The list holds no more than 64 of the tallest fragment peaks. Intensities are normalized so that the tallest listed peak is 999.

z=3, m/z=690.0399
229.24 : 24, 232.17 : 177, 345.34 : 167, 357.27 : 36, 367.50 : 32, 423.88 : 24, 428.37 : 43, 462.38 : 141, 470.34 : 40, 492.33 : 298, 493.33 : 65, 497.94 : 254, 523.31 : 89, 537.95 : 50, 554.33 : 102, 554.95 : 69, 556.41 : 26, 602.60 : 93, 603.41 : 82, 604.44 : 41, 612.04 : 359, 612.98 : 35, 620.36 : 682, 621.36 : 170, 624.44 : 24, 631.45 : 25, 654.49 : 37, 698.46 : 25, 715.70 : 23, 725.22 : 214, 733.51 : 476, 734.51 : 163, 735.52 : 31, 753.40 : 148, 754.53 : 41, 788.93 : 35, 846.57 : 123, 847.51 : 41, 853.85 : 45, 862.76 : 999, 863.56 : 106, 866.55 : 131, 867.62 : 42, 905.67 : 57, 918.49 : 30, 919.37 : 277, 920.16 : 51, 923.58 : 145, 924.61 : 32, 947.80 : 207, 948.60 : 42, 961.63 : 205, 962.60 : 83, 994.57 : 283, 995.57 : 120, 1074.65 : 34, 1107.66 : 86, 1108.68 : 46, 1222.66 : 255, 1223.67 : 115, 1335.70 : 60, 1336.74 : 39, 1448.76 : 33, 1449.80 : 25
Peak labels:
| m/z | ion |
|---|---|
| 232.17 | y2 |
| 345.34 | y3 |
| 492.33 | y4 |
| 620.36 | y5 |
| 733.51 | y6 |
| 367.50 | y6^2+ |
| 846.57 | y7 |
| 423.88 | y7^2+ |
| 961.63 | y8 |
| 1074.65 | y9 |
| 537.95 | y9^2+ |
| 523.31 | b1 |
| 624.44 | b2 |
| 753.40 | b3 |
| 866.55 | b4 |
| 923.58 | b5 |
| 462.38 | b5^2+ |
| 994.57 | b6 |
| 497.94 | b6^2+ |
| 1107.66 | b7 |
| 554.33 | b7^2+ |
| 1222.66 | b8 |
| 612.04 | b8^2+ |
| 1335.70 | b9 |
| 1448.76 | b10 |
| 725.22 | b10^2+ |
| 788.93 | b11^2+ |
| 862.76 | b12^2+ |
| 919.37 | b13^2+ |
| 947.80 | b14^2+ |
| 493.33 | y4 iso1 |
| 621.36 | y5 iso1 |
| 734.51 | y6 iso1 |
| 754.53 | b3 iso1 |
| 847.51 | y7 iso1 |
| 867.62 | b4 iso1 |
| 924.61 | b5 iso1 |
| 962.60 | y8 iso1 |
| 995.57 | b6 iso1 |
| 1108.68 | b7 iso1 |
| 1223.67 | b8 iso1 |
| 1336.74 | b9 iso1 |
| 1449.80 | b10 iso1 |
Likeliest peptide: (+304.21)-W(+31.99)TELGALDILQM(+15.99)LGR
Certainty: 90%
Monoisotopic mass: 2067.0977 Da
Mass error: +0.1 ppm
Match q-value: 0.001
Order not shown by the fragments: none

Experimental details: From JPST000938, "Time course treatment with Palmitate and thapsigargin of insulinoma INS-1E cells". Sample species: Rattus rattus. Conditions of this sample: material: INS-1E insulinoma cells; strain: INS-1E. Enzyme: trypsin. Spectra from LTQ Orbitrap Velos, fragmentation method CID. Low-resolution MS/MS; allow 0.5 m/z on fragment masses.